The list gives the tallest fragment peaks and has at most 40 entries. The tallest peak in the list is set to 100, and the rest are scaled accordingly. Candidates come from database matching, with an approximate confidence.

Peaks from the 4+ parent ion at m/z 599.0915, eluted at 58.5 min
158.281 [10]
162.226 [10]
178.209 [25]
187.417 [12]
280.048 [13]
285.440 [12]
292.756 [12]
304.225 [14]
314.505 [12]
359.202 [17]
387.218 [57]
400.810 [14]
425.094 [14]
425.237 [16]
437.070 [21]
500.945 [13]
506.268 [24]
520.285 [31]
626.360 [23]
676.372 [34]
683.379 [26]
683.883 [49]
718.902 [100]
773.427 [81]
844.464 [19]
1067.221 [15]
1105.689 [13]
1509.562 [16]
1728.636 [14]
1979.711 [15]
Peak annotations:
y3 359.202
y7^2 387.218
y4 506.268
b10^2 520.285
b12^2 626.360
y6 676.372
b13^2 683.379
b14^2 718.902
y7 773.427
y8 844.464
First choice: HLAGELAPHILVNAIAPGLFPSR (fairly confident)
Theoretical neutral mass: 2392.3379 Da; Precursor mass error: -0.4 ppm; Share of listed intensity explained: 56%; Measured neutral mass: 2392.337 Da

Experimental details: Biological source: Mycolicibacterium smegmatis. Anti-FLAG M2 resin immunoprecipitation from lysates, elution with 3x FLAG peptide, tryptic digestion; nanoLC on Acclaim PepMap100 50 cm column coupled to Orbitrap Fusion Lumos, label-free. Recorded for this sample: material: cells; genotype: CarD-FLAG; treatment: anhydrotetracycline induction; dose: 1 ng/mL anhydrotetracycline; time: stationary phase (24 h); medium: Middlebrook 7H9 with 0.2% glycerol and 0.05% Tween 80; extract: anti-FLAG immunoprecipitation eluate. Enzyme used for proteolysis: trypsin. The fragmentation method was HCD, and the measurements were made on Orbitrap Fusion Lumos.